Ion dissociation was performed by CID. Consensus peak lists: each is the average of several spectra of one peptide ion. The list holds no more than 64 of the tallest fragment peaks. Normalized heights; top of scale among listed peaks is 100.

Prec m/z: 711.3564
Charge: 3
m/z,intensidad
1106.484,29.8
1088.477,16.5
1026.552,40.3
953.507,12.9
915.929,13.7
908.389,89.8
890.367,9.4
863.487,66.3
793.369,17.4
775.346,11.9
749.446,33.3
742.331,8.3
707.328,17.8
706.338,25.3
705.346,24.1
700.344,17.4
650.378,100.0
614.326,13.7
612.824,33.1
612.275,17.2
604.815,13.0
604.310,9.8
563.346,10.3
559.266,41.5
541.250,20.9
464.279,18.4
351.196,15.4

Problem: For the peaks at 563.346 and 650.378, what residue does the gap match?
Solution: A difference of 87.032 is observed; it matches serine (S), residue mass 87.032.

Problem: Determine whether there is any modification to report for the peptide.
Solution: Nope.

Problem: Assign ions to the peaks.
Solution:
- 351.196: y3
- 464.279: y4
- 541.250: b5-H2O
- 559.266: b5
- 563.346: y5
- 604.310: y11-NH3++
- 604.815: y11-NH3++ isotope
- 612.824: y11++
- 650.378: y6
- 705.346: parent-H2O+++
- 706.338: b6
- 749.446: y7
- 775.346: b7-H2O
- 793.369: b7
- 863.487: y8
- 890.367: b8-H2O
- 908.389: b8
- 1026.552: y9
- 1088.477: b10-H2O
- 1106.484: b10

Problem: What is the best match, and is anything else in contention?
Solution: KDESVFSDPTYNVSVLFGK, 99%

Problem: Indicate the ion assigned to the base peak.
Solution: The ion y6 gives the peak at m/z 650.378; it corresponds to the last 6 residues (SVLFGK), charge 1+.

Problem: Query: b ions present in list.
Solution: b5, b6, b7, b8 and b10.

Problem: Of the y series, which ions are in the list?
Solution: y3, y4, y5, y6, y7, y8, y9 and y11.

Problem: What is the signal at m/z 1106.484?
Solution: The signal at m/z 1106.484 is annotated b10: the first 10 residues (KDESVFSDPT), charge 1+.